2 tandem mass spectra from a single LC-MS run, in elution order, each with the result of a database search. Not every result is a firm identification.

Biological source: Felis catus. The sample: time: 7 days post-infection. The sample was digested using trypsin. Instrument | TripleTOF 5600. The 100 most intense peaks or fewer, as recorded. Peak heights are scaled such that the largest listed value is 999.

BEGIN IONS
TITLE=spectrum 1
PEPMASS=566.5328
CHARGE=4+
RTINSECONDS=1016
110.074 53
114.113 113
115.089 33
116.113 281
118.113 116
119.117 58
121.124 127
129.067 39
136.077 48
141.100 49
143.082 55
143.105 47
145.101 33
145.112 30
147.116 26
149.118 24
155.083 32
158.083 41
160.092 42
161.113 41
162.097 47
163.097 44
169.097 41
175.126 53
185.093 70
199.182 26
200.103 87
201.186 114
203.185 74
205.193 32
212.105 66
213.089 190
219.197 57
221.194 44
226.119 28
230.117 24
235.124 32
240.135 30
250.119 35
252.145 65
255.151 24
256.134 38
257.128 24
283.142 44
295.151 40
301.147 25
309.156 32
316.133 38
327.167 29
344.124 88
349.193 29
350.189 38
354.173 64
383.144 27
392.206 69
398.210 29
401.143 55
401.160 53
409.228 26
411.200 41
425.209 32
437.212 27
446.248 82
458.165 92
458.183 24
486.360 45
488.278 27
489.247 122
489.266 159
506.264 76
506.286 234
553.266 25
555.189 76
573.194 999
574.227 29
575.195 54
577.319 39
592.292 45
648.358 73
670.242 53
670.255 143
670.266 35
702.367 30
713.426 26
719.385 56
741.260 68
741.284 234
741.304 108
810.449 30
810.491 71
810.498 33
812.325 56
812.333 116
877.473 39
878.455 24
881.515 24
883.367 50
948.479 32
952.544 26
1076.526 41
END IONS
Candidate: none found

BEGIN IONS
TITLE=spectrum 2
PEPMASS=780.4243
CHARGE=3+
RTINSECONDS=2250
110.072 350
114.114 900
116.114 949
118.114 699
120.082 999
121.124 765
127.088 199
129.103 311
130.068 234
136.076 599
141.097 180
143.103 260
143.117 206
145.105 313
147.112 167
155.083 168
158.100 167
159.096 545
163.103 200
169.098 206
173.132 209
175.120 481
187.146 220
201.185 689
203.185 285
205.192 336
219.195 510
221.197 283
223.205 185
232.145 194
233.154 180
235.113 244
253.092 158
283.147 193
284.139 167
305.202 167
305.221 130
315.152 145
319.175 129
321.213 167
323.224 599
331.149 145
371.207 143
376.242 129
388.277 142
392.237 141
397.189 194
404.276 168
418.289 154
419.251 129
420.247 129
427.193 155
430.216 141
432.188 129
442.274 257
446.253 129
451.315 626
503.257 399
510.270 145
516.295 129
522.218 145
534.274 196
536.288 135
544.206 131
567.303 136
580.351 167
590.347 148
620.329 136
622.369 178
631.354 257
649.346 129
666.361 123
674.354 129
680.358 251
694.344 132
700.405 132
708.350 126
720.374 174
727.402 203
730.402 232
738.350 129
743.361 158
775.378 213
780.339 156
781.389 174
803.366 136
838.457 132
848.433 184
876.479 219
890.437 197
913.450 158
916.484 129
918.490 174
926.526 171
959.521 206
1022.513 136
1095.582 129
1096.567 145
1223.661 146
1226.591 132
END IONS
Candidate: unidentified